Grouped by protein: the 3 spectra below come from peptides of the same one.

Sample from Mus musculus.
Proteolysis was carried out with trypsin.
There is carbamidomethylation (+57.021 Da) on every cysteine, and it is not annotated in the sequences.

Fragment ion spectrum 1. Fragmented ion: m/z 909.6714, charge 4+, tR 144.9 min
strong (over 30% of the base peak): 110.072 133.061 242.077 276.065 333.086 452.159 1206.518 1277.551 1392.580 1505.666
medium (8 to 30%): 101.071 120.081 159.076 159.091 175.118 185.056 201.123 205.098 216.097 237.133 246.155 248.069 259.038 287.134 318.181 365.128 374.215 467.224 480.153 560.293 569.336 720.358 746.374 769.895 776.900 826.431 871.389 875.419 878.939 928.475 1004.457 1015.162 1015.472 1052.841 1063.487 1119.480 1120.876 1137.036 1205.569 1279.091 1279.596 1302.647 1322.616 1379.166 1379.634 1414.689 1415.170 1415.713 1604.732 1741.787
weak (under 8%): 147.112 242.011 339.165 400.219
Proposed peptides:
  DCGFLSQALSFHFGDVLHVIDASDEEWWQAR (confidence 0.99)
Assigned peaks:
ion	m/z
imm(H)	110.072
b3	333.086
y12	1505.666
b2	276.065
y11	1392.580
y10	1277.551
a4	452.159
y9	1206.518
imm(F)	120.081
y22++	1322.616
y13	1604.732
y5	746.374
imm(W)	159.091
y20++	1205.569
y4	560.293
y24++	1414.689
a2	248.069
y7	1004.457
y21++ iso1	1279.596
b4	480.153
y6	875.419
internal-SQA	287.134
internal-AS	159.076
y19++	1137.036
y23++	1379.166
y8	1119.480
internal-CGF	365.128
y14++	871.389
y29+++	1120.876
y3	374.215
y14	1741.787
internal-SQ	216.097
y27+++	1052.841
y18++	1063.487
y1	175.118
internal-GF	205.098
internal-HV	237.133
y21++	1279.091
y2	246.155
imm(Q)	101.071
internal-GFL	318.181
internal-LS	201.123
internal-LSQA	400.219

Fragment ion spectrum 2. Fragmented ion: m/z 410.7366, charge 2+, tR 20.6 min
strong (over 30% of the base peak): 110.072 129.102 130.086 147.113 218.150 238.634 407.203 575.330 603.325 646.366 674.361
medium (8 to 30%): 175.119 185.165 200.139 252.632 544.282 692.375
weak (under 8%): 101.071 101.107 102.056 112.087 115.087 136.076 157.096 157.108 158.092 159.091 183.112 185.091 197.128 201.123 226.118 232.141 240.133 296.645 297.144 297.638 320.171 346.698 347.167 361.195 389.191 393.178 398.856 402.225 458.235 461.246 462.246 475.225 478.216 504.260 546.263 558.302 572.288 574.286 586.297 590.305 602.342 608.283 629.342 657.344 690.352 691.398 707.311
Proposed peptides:
  RYSPVAK (confidence 0.98)
Assigned peaks:
ion	m/z
y1-H2O	129.102
b5	603.325
a5	575.330
y1	147.113
y1-NH3	130.086
b6	674.361
a6	646.366
y2	218.150
b3	407.203
b4++	252.632
y2-H2O	200.139
y2-NH3	201.123
b3-H2O	389.191
b5-NH3	586.297
imm(Y)	136.076
p-NH3++	402.225
b4	504.260
imm(R-NH3)	112.087
imm(K)	101.107
b2	320.171
internal-SP-CO	157.096
internal-PV	197.128
internal-SP	185.091

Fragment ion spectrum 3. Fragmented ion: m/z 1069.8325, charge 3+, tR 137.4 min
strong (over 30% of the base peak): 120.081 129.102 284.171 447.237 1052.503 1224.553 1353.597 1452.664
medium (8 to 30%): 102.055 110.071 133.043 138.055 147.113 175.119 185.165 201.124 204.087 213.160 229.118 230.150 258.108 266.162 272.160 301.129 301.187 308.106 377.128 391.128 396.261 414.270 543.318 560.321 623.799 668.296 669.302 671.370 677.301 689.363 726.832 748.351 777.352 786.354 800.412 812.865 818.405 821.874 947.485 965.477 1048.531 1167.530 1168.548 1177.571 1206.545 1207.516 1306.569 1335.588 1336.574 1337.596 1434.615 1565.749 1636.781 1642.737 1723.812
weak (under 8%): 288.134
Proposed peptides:
  ATKLEQEFTECFSAIVEGDSFEEIYHK (confidence 0.99)
Assigned peaks:
ion	m/z
y10	1224.553
y11	1353.597
y12	1452.664
imm(F)	120.081
y1-H2O	129.102
y3	447.237
y2	284.171
y8	1052.503
y13	1565.749
b10	1177.571
b7	800.412
y6	818.405
y4	560.321
y11-H2O	1335.588
internal-YH	301.129
y5	689.363
y9	1167.530
b8	947.485
b13-H2O++	777.352
b14-H2O++	812.865
imm(C(cam))	133.043
b5	543.318
b6	671.370
y7	965.477
imm(H)	110.071
y2-H2O	266.162
b4	414.270
b9	1048.531
internal-VE	229.118
b11	1337.596
b14	1642.737
b13++	786.354
b14++	821.874
y1	147.113
internal-IV-CO	185.165
b11++	669.302
y11++	677.301
y12++	726.832
internal-TK	230.150
b4-H2O	396.261
internal-EQ	258.108
internal-TEC	391.128
internal-IV	213.160
y10-NH3	1207.516
b3	301.187
y14	1636.781
y11-NH3	1336.574
internal-VE-CO	201.124
y11-H2O++	668.296
y10-H2O	1206.545
imm(E)	102.055
y15	1723.812
internal-CF	308.106
b5++	272.160

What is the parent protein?
Disks large homolog 4 (Dlg4, Q62108).

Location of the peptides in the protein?
RYSPVAK (293-299), DCGFLSQALSFHFGDVLHVIDASDEEWWQAR (444-474), ATKLEQEFTECFSAIVEGDSFEEIYHK (677-703).

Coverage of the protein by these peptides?
The protein has 724 residues and they cover 65 of them (9%).